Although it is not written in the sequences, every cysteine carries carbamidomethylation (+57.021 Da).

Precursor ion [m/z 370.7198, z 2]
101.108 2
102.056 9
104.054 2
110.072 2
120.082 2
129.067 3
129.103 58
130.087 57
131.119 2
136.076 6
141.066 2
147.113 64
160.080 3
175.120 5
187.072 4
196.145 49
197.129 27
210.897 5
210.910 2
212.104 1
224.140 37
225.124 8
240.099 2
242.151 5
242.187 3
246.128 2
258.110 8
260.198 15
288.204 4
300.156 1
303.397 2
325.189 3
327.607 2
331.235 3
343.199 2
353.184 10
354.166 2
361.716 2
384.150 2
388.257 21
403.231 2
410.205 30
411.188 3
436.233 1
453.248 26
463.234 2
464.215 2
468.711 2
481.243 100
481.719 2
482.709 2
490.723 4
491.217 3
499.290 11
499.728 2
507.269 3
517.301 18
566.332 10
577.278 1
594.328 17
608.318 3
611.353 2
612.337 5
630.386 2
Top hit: QLE(-18.01)GALK (more likely than not)
Labelled peaks: [(101.108, "imm. K"), (129.067, "internal GA"), (129.103, "y1-H2O"), (130.087, "y1-NH3"), (147.113, "y1"), (224.140, "b2-H2O"), (225.124, "b2-NH3"), (240.099, "internal E(-18.01)GA"), (242.151, "b2"), (242.187, "y2-H2O"), (260.198, "y2"), (325.189, "a3"), (331.235, "y3"), (353.184, "b3"), (361.716, "prec-H2O²⁺"), (388.257, "y4"), (410.205, "b4"), (453.248, "a5"), (463.234, "b5-H2O"), (464.215, "b5-NH3"), (481.243, "b5"), (499.290, "y5"), (566.332, "a6"), (594.328, "b6")]

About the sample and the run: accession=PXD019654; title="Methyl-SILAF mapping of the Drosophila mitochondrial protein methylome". The sample was obtained from Drosophila melanogaster. Proteolysis: trypsin. Peptides were fragmented with HCD.